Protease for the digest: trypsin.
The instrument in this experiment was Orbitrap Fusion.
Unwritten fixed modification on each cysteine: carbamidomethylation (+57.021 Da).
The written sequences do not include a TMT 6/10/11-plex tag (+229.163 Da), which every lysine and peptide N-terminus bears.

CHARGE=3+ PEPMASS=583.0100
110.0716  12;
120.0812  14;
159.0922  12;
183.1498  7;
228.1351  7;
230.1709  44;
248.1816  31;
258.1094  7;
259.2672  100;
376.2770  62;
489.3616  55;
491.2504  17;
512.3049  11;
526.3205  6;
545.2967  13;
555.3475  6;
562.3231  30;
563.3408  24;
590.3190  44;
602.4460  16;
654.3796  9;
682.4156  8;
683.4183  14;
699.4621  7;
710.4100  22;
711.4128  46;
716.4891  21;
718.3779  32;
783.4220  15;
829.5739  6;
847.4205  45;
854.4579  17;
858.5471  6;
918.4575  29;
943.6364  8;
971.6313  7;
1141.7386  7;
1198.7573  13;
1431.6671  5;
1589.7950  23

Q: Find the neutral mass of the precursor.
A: Subtract 1.00728 from the m/z and multiply the result by 3: 1746.008 Da.

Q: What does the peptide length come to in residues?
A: Length: 11 residues.

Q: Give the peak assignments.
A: 376.2770 y1; 489.3616 y2; 602.4460 y3; 716.4891 y4; 829.5739 y5; 491.2504 b2; 590.3190 b3; 718.3779 b4; 847.4205 b5; 918.4575 b6; 699.4621 y4-NH3; 526.3205 b3-CH4SO; 654.3796 b4-CH4SO; 783.4220 b5-CH4SO; 854.4579 b6-CH4SO; 562.3231 a3; 228.1351 VQ internal; 258.1094 QE internal; 230.1709 tag ion

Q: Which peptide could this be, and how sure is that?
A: M[Oxidation]NVQEALNLLK - 99%

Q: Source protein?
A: Zinc-specific metallo-regulatory protein (zur, P54479), residues 1 to 11.

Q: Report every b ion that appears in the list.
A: b2, b3, b4, b5 and b6.